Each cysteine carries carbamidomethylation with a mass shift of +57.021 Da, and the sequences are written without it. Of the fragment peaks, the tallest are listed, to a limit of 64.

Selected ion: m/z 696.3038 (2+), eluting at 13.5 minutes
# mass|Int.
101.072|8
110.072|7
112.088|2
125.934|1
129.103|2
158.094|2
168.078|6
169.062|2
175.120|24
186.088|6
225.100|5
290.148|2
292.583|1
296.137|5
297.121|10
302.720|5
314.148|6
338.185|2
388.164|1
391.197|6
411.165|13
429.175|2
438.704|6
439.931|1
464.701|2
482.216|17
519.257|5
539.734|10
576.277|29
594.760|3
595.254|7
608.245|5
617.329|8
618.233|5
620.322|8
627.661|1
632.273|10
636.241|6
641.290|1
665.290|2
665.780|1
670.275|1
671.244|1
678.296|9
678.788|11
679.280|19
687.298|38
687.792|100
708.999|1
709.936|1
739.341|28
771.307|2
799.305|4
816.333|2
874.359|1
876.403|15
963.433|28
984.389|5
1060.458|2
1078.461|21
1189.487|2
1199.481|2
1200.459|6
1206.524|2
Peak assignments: y1 +R = 175.12, y2 +D = 290.15, y3 +T = 391.20, y4 +Q = 519.26, y5 +G = 576.28, y6 +Y = 739.34, y7 +H = 876.40, y7^2 = 438.70, y8 +S = 963.43, y8^2 = 482.22, y9 +N[Deamidated] = 1078.46, y9^2 = 539.73, y10 +Q = 1206.52, y11^2 +G = 632.27, b2 +QG = 186.09, b3 +Q = 314.15, b4 +N[Deamidated] = 429.18, b7 +SHY = 816.33, y9-18 = 1060.46, y10-17 = 1189.49, y10-18^2 = 594.76, y10-17^2 = 595.25, b2-18 = 168.08, b2-17 = 169.06, b3-18 = 296.14, b3-17 = 297.12, b4-18 = 411.17, b6-17 = 636.24, b7-17 = 799.31, b9-17 = 984.39, b11-18 = 1199.48, b11-17 = 1200.46, a1 = 101.07, a2 = 158.09, precursor-18^2 = 687.30, precursor-17^2 = 687.79, SH internal = 225.10, SHY internal = 388.16, immonium H = 110.07, immonium R-17 = 112.09
First choice: QGQN[Deamidated]SHYGQTDR
ID confidence: 99%
Formula: C55H82N20O23
Precursor error: +4.9 ppm
Intensity explained: 83%
Cleavages seen: 11 of 11
Protein match: Repetin (RPTN, Q6XPR3)
Protein positions: 445-456
Protein's organism: Homo sapiens
Measured neutral mass: 1390.593 Da
Order taken from the database: none

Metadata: Organism: Homo sapiens. Sample conditions: material: saliva; clinical group: healthy. Protein digestion was performed with trypsin. Fragmentation: HCD.